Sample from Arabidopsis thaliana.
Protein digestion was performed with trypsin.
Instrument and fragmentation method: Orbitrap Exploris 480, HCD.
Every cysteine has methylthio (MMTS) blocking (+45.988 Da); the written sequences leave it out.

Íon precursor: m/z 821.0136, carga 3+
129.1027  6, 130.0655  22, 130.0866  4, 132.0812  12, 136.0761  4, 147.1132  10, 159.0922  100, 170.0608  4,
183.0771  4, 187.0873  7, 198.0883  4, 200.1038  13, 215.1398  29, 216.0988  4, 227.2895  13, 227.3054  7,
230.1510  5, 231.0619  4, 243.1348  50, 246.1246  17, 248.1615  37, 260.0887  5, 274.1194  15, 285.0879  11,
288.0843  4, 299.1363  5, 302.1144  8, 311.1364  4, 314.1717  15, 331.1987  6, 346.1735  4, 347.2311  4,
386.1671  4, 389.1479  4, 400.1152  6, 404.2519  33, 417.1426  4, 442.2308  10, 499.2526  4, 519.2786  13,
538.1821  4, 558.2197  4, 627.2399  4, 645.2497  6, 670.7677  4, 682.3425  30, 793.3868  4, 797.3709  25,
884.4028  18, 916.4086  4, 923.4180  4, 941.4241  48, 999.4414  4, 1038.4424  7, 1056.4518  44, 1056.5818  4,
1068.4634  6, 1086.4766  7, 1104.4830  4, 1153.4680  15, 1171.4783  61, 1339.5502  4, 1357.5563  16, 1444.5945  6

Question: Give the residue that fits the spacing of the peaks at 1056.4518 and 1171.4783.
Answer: Here the gap is 115.0265, a match for aspartate (D) with its residue mass of 115.0269.

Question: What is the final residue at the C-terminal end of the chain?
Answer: Lysine, symbol K.

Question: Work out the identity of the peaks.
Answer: imm W 159.0922, y11+ 1171.4783, b2+ 243.1348, y9+ 941.4241, y10+ 1056.4518, y2+ 248.1615, y4+ 404.2519, y6+ 682.3425, a2+ 215.1398, y7+ 797.3709, y8+ 884.4028, internal-SW-CO 246.1246, y12+ 1357.5563, internal-SW 274.1194, b3+ 314.1717, y11-H2O+ 1153.4680, y5+ 519.2786, internal-AQ 200.1038, b4+ 442.2308, y1+ 147.1132, internal-WD 302.1144, b12-H2O+ 1086.4766, y10-H2O+ 1038.4424, y1-H2O+ 129.1027, y13+ 1444.5945, y2-H2O+ 230.1510, internal-GN(+0.98)S 260.0887, imm Y 136.0761, y1-NH3+ 130.0866, internal-DD 231.0619, internal-TGG 216.0988, internal-WDD 417.1426, y12-NH3++ 670.7677, y3+ 347.2311, internal-EAQG 386.1671, b5+ 499.2526, b10+ 916.4086, b11-H2O+ 999.4414, y9-H2O+ 923.4180, internal-SWD 389.1479, internal-TGG-H2O 198.0883, b12+ 1104.4830, internal-DDG 288.0843, y12-H2O+ 1339.5502

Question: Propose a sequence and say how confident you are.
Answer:
  LEAQGN(+0.98)STGGTSWDDGSDYDGVTK - 90%

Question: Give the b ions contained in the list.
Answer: b2, b3, b4, b5, b10 and b12.

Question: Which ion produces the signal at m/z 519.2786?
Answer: m/z 519.2786, ion y5+, the last 5 residues (DGVTK), charge 1+.

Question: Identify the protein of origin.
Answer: Jacalin-related lectin 34 (JAL34, O04310), residues 255 to 278.

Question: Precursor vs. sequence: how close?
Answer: The computed m/z is 821.0140; the error is therefore -0.5 ppm.